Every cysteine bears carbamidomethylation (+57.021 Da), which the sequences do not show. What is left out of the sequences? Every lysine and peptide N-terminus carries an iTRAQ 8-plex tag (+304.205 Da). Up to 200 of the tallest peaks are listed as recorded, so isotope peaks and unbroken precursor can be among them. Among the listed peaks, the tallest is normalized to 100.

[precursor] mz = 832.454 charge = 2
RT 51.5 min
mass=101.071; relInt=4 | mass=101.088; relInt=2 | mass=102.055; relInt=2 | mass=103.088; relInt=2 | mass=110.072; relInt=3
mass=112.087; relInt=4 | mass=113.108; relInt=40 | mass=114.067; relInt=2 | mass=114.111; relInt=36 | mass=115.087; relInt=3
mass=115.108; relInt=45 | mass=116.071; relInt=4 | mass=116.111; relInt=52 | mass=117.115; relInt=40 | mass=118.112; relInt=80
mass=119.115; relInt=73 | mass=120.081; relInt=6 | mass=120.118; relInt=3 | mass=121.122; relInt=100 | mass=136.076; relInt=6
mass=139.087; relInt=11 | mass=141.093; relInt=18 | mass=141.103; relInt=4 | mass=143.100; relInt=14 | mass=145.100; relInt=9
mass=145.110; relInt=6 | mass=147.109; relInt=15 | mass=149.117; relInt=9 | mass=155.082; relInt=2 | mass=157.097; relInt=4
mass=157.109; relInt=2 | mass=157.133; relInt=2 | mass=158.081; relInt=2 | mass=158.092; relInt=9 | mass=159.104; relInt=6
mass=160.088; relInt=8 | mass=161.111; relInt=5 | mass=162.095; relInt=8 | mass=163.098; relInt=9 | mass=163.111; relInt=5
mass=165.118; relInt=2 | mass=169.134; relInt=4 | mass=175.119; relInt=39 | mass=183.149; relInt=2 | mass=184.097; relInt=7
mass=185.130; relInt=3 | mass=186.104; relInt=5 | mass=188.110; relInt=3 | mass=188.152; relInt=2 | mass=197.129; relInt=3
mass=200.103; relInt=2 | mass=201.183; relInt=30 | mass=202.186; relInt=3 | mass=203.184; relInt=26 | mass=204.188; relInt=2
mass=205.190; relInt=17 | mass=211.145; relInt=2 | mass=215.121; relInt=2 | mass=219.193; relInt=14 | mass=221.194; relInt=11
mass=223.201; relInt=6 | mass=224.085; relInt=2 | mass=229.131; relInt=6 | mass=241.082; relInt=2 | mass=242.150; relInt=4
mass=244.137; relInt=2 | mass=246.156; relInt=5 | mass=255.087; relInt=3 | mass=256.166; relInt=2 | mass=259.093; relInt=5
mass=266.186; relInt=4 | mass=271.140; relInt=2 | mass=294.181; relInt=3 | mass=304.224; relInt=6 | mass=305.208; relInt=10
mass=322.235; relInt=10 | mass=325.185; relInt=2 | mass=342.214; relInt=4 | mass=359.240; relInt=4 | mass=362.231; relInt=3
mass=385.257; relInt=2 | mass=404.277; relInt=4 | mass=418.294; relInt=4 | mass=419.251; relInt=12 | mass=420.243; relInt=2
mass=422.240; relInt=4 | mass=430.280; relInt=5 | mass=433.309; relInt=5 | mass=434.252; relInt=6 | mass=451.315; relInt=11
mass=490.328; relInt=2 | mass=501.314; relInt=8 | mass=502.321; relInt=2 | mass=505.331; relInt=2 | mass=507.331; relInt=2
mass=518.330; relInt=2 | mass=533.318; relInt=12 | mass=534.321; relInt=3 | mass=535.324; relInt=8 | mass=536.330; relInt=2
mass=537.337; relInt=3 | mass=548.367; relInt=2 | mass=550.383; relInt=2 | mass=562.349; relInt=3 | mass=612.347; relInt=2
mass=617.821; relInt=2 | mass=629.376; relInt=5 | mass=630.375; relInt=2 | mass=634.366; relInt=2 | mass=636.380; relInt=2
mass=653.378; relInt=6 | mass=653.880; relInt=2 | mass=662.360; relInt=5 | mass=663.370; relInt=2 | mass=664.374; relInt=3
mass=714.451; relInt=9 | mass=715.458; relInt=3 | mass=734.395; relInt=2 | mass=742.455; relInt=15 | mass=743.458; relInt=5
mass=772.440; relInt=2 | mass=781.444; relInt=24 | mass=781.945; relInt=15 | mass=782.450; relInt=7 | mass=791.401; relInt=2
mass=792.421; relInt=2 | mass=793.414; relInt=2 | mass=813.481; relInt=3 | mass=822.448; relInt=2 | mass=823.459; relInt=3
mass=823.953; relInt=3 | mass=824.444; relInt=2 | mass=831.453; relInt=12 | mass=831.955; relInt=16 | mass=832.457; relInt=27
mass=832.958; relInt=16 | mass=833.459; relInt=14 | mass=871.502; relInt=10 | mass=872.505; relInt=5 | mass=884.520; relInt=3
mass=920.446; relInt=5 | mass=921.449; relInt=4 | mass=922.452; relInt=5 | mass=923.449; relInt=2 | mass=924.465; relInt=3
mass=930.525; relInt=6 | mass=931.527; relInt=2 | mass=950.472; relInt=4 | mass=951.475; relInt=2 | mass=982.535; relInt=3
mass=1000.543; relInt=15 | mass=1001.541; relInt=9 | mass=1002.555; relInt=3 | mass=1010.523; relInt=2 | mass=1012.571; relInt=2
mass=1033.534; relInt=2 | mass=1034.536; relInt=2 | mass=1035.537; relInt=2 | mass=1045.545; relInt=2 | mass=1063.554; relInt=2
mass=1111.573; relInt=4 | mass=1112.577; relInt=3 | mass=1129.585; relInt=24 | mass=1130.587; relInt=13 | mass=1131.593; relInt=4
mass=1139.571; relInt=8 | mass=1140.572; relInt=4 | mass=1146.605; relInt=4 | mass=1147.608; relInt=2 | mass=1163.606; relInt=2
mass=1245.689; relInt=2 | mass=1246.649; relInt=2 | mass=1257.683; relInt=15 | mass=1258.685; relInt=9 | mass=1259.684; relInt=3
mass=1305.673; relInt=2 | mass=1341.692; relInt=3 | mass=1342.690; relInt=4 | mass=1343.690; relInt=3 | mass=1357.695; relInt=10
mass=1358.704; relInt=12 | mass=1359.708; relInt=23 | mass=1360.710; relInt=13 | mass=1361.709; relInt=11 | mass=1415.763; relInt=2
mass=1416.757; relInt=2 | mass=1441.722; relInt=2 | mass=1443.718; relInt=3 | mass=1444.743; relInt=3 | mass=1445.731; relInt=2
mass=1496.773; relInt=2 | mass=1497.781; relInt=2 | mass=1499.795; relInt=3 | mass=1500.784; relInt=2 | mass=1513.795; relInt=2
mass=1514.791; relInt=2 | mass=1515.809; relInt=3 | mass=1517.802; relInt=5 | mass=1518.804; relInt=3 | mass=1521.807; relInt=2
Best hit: NVTDTDILALER (fairly high, 90%)
Elemental formula: C64[13C]7H122N19[15N]O25
Share of listed intensity explained: 41%
Source protein: Golgi pH regulator A (GPR89A, B7ZAQ6)
Taxon: Homo sapiens
Observed mass: 1662.893 Da
Order not shown by the fragments: T5-D6, L8-E11
Fragment matches:
y1: 175.119
y6: 714.451
y8: 930.525
y9: 1045.545
y10: 1146.605
b1: 419.251
b4: 734.395
b6: 950.472
b7: 1063.554
y1-H2O: 157.109
y1-NH3: 158.092
a2: 490.328
p-H2O²⁺: 823.459
p²⁺: 832.457
imm. E: 102.055
imm. R-NH3: 112.087
tag reporter: 113.108
tag reporter: 114.111
tag reporter: 115.108
tag reporter: 116.111
tag reporter: 117.115
tag reporter: 118.112
tag reporter: 119.115
tag reporter: 120.118
tag reporter: 121.122
y6 13C: 715.458
p²⁺ 13C: 832.958
p²⁺ 13C2: 833.459
y8 13C: 931.527
b6 13C: 951.475
y10 13C: 1147.608

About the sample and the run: In terms of species, the sample is from Homo sapiens. Digestion was done with trypsin. Run on Q Exactive.